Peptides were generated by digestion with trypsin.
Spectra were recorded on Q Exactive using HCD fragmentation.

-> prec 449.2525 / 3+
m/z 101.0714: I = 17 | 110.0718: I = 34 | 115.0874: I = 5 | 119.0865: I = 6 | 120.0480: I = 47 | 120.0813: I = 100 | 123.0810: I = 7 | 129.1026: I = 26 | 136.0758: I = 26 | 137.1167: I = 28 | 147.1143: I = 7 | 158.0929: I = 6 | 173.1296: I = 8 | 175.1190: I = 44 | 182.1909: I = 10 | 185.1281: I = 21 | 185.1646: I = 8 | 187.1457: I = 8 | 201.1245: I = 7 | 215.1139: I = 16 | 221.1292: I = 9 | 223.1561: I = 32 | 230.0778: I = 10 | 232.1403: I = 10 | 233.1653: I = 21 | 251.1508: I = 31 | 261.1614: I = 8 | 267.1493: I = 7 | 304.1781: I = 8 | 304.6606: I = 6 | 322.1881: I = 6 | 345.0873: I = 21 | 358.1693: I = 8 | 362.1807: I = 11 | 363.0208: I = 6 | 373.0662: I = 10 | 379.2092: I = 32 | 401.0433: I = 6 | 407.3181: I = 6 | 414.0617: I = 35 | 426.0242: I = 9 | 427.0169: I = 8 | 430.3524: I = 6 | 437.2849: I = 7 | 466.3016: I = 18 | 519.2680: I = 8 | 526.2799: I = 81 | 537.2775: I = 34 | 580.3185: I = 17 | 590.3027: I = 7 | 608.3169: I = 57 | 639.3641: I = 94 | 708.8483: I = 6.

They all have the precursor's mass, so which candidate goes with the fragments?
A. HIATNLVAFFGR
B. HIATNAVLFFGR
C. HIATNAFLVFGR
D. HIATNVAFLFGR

(B)

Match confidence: 99%
Fragment annotation:
mz,ion
120.0813,imm F
639.3641,y5
526.2799,y4
608.3169,b6
175.1190,y1
110.0718,imm H
537.2775,b5
379.2092,y3
223.1561,a2
251.1508,b2
185.1281,int IA
233.1653,int LF-CO
580.3185,a6
215.1139,y2-NH3
362.1807,y3-NH3
232.1403,y2
519.2680,b5-H2O
304.1781,b3-H2O
261.1614,int LF
590.3027,b6-H2O
158.0929,y1-NH3
322.1881,b3
304.6606,b6++